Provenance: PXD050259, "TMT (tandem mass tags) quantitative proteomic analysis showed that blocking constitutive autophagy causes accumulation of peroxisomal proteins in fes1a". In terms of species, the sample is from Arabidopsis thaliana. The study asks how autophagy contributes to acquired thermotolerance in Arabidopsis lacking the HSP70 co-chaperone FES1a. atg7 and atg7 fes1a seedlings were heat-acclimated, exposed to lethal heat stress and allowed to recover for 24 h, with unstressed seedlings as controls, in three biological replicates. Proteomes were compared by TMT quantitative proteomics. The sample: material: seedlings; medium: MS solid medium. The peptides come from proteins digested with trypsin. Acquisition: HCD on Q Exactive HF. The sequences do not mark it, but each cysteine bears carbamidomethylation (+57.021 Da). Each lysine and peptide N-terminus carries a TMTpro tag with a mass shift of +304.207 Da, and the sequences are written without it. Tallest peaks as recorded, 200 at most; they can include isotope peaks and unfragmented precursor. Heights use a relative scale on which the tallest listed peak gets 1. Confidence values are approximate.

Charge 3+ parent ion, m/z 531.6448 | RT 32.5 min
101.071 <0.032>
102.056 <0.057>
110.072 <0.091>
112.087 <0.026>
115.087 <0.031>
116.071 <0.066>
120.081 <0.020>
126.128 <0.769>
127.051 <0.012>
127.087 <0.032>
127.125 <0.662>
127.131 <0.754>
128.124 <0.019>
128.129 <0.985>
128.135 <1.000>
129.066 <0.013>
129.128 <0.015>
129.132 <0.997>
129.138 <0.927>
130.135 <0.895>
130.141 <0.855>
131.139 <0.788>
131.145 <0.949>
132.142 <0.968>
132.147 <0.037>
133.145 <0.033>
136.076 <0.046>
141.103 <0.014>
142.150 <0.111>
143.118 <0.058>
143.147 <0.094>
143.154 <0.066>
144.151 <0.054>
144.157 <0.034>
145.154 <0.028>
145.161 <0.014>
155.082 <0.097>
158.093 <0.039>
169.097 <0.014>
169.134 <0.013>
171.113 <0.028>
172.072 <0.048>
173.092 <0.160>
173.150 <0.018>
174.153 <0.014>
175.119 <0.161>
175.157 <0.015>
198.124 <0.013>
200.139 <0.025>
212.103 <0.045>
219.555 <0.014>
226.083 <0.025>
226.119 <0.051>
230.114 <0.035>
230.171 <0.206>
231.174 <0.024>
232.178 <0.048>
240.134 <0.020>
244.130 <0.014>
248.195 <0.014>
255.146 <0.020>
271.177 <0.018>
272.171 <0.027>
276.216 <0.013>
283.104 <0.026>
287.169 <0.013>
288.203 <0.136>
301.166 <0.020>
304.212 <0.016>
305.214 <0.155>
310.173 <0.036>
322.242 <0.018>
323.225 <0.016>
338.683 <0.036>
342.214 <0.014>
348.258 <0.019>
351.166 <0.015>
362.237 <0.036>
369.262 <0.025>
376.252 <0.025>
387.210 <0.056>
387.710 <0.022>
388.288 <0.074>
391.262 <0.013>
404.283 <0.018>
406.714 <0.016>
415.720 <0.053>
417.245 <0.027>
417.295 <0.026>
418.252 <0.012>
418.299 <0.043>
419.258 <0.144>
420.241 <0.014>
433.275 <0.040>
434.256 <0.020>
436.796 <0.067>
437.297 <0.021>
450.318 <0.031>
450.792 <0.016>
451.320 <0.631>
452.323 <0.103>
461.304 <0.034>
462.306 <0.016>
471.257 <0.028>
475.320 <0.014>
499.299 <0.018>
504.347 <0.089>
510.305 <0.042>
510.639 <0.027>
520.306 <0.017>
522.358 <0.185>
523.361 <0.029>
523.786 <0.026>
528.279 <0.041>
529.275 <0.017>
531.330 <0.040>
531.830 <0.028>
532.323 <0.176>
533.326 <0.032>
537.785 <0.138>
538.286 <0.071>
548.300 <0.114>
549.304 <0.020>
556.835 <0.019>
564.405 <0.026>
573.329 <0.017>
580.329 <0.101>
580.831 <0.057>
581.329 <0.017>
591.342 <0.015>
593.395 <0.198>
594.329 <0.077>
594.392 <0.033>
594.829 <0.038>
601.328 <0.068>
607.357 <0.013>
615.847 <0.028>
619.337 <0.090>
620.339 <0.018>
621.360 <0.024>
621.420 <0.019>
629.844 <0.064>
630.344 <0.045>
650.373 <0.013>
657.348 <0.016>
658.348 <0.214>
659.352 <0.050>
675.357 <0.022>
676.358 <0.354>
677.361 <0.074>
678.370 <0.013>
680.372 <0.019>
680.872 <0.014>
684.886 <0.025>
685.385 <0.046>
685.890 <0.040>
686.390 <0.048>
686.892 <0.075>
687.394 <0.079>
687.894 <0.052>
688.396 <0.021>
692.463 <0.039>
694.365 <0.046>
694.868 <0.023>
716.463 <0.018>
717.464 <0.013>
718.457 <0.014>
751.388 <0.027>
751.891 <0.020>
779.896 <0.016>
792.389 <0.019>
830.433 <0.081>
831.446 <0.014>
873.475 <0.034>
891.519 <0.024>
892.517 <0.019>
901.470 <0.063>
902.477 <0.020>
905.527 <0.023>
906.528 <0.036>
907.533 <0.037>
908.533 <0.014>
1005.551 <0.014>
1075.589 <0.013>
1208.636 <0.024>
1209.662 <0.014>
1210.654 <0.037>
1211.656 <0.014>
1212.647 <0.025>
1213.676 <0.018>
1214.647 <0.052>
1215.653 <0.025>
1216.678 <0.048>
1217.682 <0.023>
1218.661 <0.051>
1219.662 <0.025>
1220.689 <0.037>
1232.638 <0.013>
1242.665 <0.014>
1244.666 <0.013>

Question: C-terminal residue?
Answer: That is lysine (K).

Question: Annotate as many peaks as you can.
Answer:
102.056  immonium E
126.128  reporter
127.125  reporter
127.131  reporter
128.124  reporter
128.129  reporter
128.135  reporter
129.128  reporter
129.132  reporter
129.138  reporter
130.135  reporter
130.141  reporter
131.139  reporter
131.145  reporter
132.142  reporter
132.147  reporter
133.145  reporter
212.103  GPG internal
226.119  AGP internal
305.214  intact tag
362.237  b_1
391.262  a_2
419.258  b_2
451.320  y_1
452.323  y_1 isotope
504.347  y_2-H2O
520.306  a_3
522.358  y_2
523.361  y_2 isotope
548.300  b_3
549.304  b_3 isotope
591.342  a_4
593.395  y_3
601.328  b_4-H2O
619.337  b_4
620.339  b_4 isotope
658.348  b_5-H2O
659.352  b_5-H2O isotope
676.358  b_5
677.361  b_5 isotope
678.370  b_5 2nd isotope
692.463  y_4
830.433  b_7
873.475  a_8
901.470  b_8
902.477  b_8 isotope
1213.676  y_11-H2O

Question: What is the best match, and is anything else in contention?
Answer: GGEAGPGAVAAK, probability 99%

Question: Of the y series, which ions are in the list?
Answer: y1, y2, y3 and y4.

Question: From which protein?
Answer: Probable leucine-rich repeat receptor-like protein kinase IMK3 (IMK3, C0LGP9), residues 444 to 455 (not unique: other genes encoding it, 2).